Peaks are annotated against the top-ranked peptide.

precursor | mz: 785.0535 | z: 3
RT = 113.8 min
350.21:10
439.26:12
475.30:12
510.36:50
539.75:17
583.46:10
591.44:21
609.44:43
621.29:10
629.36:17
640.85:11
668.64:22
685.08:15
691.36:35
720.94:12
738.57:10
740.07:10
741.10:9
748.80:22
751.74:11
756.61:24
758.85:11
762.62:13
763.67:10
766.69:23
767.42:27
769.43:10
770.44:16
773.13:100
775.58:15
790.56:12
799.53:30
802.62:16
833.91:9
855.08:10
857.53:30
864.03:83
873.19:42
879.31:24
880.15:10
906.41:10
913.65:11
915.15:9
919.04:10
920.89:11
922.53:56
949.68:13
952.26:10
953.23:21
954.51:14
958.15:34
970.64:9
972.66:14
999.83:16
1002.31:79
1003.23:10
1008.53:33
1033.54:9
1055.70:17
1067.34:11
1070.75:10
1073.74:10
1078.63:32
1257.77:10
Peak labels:
ion	m/z
y3	439.26
b8++	475.30
y4	510.36
b10++	583.46
b5	591.44
y5	609.44
b11++	640.85
b12++	691.36
b13-H2O++	740.07
y6	756.61
b14-H2O++	790.56
b14++	799.53
b7	802.62
y7	857.53
b15-H2O++	864.03
b15++	873.19
b16-H2O++	913.65
b16++	922.53
y8-H2O	954.51
b17++	958.15
y8	972.66
b18++	1008.53
y9	1073.74
b9	1078.63
Peptide call: VIAH(cam)LPNFESDTDTFVATYR
Estimated confidence: 40%
Close rivals: (cam)-VIAHLPNFESDTDTFVATYR (confidence 25%); another sequence or form (confidence 35%)
Positional isomers that this scan does not fully resolve.

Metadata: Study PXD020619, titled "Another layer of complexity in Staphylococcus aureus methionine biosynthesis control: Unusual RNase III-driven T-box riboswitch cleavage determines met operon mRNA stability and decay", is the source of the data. Sample from Staphylococcus aureus subsp. aureus str. Newman. Proteins were cut into peptides with trypsin. Spectra were acquired by CID fragmentation. Fragment tolerance: 0.5 m/z.